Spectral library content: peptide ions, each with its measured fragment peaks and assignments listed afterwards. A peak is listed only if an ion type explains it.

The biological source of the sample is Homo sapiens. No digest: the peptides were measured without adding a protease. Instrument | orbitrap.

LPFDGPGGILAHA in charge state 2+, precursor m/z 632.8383
110.071 | 69.3 Imm-H
120.081 | 100.0 Imm-F
183.149 | 9.6 a2
209.104 | 9.5 y2-H2O
211.144 | 6.9 b2
227.114 | 18.1 y2
298.152 | 6.5 y3
360.155 | 11.9 int. PFD
735.413 | 7.0 y8
741.358 | 6.0 b8
792.436 | 14.0 y9
907.459 | 18.6 y10
1054.531 | 8.5 y11
ID confidence: secure, 99%